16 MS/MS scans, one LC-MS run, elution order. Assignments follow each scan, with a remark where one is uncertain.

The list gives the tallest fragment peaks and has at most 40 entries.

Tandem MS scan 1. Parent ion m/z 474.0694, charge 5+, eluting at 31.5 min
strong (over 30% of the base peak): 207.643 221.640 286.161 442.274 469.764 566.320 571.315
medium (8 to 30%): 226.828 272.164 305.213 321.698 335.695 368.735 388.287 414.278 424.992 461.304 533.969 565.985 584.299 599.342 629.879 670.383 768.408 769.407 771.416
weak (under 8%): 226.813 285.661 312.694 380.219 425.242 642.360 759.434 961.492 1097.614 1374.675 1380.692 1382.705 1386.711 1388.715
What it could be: {"(tmtpro)-HEVPK(tmtpro)NDSDK(tmtpro)ER": "85%"}
Theoretical neutral mass: 2365.3172 Da
Source protein: Fe2OG dioxygenase domain-containing protein (Bd2023, Q6MLI6)
Species: Bdellovibrio bacteriovorus
Order not fixed by the main ion series: N6-D7, S8-D9, K10-R12
Marked peaks: 221.640 is b(1)²⁺; 286.161 is b(2)²⁺; 305.213 is tag ion; 335.695 is b(3)²⁺; 368.735 is y(3)²⁺; 414.278 is a(1); 442.274 is b(1); 469.764 is y(5)²⁺; 533.969 is y(8)³⁺; 566.320 is y(9)³⁺; 571.315 is b(2); 584.299 is y(7)²⁺; 599.342 is y(10)³⁺; 642.360 is y(11)³⁺; 670.383 is b(3); 759.434 is internal PK(tmtpro)ND; 961.492 is internal PK(tmtpro)NDSD

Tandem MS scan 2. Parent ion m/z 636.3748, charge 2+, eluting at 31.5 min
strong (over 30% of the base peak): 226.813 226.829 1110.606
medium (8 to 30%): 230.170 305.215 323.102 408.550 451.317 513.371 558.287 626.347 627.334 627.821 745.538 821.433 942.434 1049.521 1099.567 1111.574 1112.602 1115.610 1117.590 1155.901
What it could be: no confident match

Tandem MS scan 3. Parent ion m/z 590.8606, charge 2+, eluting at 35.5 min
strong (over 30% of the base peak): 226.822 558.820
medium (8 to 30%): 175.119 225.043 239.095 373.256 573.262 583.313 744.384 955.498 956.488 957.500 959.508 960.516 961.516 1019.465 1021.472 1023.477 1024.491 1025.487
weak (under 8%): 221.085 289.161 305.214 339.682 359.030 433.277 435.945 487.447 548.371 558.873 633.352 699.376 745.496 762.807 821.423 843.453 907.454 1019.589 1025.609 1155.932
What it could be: unassigned

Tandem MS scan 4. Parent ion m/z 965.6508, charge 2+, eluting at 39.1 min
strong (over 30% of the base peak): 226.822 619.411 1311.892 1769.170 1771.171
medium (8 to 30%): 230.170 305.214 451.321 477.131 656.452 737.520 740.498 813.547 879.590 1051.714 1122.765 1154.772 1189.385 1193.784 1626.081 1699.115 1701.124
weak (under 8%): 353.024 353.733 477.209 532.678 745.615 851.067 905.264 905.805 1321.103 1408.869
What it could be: {"(tmtpro)-K(tmtpro)AAK(tmtpro)PAK(tmtpro)": "75%"}
Marked peaks: 305.214 is tag ion; 451.321 is y(1); 619.411 is y(3); 656.452 is b(4)²⁺; 737.520 is b(1); 740.498 is b(6)²⁺; 879.590 is b(3); 1051.714 is y(4); 1122.765 is y(5); 1193.784 is y(6); 1311.892 is b(4)

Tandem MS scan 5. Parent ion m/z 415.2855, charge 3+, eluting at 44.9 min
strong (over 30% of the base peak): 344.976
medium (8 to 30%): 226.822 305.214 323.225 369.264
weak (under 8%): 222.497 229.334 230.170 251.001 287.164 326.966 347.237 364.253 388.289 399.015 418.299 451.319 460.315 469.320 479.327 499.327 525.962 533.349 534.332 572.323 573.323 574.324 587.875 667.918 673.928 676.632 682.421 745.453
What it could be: not identified

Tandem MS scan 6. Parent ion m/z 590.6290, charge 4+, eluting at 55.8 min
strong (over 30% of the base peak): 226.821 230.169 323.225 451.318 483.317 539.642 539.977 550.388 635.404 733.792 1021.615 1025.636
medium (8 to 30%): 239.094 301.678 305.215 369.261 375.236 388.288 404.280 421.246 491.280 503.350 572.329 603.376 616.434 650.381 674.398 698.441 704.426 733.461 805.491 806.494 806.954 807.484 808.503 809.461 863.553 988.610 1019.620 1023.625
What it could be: unidentified

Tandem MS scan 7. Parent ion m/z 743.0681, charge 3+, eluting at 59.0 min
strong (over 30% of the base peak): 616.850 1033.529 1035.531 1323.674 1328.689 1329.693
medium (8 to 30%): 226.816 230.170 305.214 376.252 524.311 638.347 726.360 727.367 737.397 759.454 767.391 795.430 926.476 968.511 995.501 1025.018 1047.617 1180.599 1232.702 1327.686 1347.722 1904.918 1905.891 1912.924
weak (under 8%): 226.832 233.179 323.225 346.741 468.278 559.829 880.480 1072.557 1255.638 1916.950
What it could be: not identified

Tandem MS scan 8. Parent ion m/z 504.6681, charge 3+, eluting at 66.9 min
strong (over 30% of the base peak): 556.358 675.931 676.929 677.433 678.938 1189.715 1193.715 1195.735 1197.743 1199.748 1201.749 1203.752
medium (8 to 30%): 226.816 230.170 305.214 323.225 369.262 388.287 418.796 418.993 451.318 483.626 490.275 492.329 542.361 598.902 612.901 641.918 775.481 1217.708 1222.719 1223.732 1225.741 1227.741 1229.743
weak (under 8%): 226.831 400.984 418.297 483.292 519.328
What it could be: {"(tmtpro)-K(tmtpro)VFQIIR": "75%"}
Marked peaks: 305.214 is tag ion; 369.262 is b(1)²⁺; 418.796 is b(2)²⁺; 492.329 is b(3)²⁺; 556.358 is b(4)²⁺; 612.901 is b(5)²⁺; 775.481 is y(6)

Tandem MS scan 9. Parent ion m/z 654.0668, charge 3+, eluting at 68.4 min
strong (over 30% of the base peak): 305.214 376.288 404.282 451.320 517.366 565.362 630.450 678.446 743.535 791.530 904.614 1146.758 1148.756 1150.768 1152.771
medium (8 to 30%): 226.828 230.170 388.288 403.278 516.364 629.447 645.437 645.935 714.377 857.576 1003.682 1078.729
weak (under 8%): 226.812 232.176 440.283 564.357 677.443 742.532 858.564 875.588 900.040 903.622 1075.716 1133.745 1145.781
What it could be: unknown

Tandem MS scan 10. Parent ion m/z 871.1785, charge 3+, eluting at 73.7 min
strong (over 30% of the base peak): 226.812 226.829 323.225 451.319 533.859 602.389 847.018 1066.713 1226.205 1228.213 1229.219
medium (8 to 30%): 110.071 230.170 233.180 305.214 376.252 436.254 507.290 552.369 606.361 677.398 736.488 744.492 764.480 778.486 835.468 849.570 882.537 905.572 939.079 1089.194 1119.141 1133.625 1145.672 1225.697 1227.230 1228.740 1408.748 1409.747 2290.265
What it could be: unknown

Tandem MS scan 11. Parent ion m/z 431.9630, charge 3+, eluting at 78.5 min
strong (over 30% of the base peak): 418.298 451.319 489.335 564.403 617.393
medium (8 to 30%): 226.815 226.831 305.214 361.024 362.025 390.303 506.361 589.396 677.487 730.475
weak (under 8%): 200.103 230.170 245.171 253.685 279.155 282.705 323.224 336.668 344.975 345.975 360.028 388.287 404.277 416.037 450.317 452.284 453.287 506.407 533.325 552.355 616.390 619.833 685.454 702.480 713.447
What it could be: none found

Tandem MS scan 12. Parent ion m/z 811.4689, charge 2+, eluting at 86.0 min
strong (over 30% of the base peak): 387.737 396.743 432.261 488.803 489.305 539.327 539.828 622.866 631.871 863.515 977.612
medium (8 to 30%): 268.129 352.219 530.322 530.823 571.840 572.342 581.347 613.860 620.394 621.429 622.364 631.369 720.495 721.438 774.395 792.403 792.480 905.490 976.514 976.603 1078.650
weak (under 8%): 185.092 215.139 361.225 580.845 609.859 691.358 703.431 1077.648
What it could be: unknown

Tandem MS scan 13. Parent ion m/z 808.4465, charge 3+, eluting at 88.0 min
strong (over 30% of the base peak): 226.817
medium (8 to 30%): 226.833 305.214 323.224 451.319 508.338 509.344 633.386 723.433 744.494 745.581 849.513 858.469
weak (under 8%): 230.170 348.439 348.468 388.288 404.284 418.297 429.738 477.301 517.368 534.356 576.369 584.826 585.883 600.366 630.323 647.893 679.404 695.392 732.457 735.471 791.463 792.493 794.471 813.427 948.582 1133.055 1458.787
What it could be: {"(tmtpro)-VIFAGGVLDFNQPYM(ox)K(tmtpro)": "95%"}
Theoretical neutral mass: 2422.3216 Da
Source protein: PLD phosphodiesterase domain-containing protein (Bd3603, Q6MHE6)
Species: Bdellovibrio bacteriovorus
Order not fixed by the main ion series: F3-A4, L8-Q12, P13-M15
Marked peaks: 305.214 is tag ion; 404.284 is b(1); 429.738 is y(4)²⁺; 451.319 is y(1); 517.368 is b(2); 534.356 is y(2)-CH4SO; 735.471 is b(4); 792.493 is b(5); 794.471 is y(4)-CH4SO; 849.513 is b(6); 858.469 is y(4); 948.582 is b(7)

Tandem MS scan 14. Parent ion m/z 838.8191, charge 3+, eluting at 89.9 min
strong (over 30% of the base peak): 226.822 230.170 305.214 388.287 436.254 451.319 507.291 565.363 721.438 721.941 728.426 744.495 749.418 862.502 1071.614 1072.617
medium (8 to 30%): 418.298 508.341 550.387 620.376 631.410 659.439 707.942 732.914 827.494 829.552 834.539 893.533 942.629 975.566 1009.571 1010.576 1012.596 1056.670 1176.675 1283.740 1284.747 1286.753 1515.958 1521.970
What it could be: {"(tmtpro)-LLQLGLVEMNSPTTYVK(tmtpro)": "85%"}
Theoretical neutral mass: 2513.4424 Da
Source protein: HTH cro/C1-type domain-containing protein (Bd1219, Q6MNM7)
Species: Bdellovibrio bacteriovorus
Order not fixed by the main ion series: L2-Q3, L4-G5, V7-S11, P12-Y15
Marked peaks: 305.214 is tag ion; 418.298 is b(1); 451.319 is y(1); 550.387 is y(2); 659.439 is b(3); 829.552 is b(5); 942.629 is b(6); 1012.596 is y(6); 1284.747 is b(9)-NH3
Likely co-fragmented peptide: (tmtpro)-MALELFK(tmtpro)PFVYNK(tmtpro), charge 3, m/z 838.16; its peaks: 507.291 is b(2); 565.363 is y(2); 620.376 is b(3); 728.426 is y(3); 749.418 is b(4); 827.494 is y(4); 862.502 is b(5); 1009.571 is b(6); 1071.614 is y(6)

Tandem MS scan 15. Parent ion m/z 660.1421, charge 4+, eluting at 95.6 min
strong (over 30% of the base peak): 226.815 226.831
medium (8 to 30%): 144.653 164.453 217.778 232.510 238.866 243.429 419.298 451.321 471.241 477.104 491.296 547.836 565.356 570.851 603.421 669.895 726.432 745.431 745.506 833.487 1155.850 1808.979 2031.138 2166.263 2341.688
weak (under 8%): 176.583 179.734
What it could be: {"(tmtpro)-K(tmtpro)EDIPFLVDFFLNK(tmtpro)": "98%"}
Theoretical neutral mass: 2636.5399 Da
Source protein: Nitrogen fixation specific regulatory protein NifA (nifA, Q6MRD2)
Species: Bdellovibrio bacteriovorus
Order not fixed by the main ion series: K1-D3, P5-F6, V8-D9, F10-L12
Marked peaks: 451.321 is y(1); 491.296 is b(3)²⁺; 547.836 is b(4)²⁺; 565.356 is y(2); 669.895 is b(6)²⁺; 726.432 is b(7)²⁺; 833.487 is b(9)²⁺

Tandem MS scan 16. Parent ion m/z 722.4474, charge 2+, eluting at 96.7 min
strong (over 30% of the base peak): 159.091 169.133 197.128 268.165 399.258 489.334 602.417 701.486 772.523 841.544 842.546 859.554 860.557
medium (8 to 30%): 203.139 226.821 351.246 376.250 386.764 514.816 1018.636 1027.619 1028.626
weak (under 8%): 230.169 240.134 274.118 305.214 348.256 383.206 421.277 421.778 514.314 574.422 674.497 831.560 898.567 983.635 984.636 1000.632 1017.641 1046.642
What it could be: {"(tmtpro)-ALLVASWPVAL": "98%"}
Theoretical neutral mass: 1442.8822 Da
Source protein: Uncharacterized protein (Bd0718, Q6MPX1)
Species: Bdellovibrio bacteriovorus
Order not fixed by the main ion series: P8-V9, A10-L11
Marked peaks: 159.091 is immonium W; 169.133 is internal PV-CO; 197.128 is internal PV; 203.139 is y(2); 268.165 is internal PVA; 274.118 is internal SW; 305.214 is tag ion; 348.256 is a(1); 376.250 is b(1); 383.206 is internal WPV; 399.258 is y(4); 489.334 is b(2); 574.422 is a(3); 602.417 is b(3); 701.486 is b(4); 772.523 is b(5); 831.560 is a(6); 841.544 is b(6)-H2O; 842.546 is b(6)-H2O+i; 859.554 is b(6); 860.557 is b(6)+i; 1027.619 is b(7)-H2O

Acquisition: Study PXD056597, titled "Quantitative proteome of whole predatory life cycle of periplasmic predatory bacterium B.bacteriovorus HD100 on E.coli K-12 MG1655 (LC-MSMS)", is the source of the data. This one is from Bdellovibrio bacteriovorus HD100. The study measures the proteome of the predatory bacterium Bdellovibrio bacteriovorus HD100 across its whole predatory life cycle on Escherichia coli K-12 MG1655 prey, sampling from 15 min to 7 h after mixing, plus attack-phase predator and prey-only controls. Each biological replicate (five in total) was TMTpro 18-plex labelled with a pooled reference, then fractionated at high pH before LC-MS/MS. Sample conditions: strain: HD100 and K-12 MG1655; material: cell pellet; genotype: wild type; medium: Ca/HEPES buffer. Digestion enzyme: trypsin. Instrument: Orbitrap Fusion Lumos.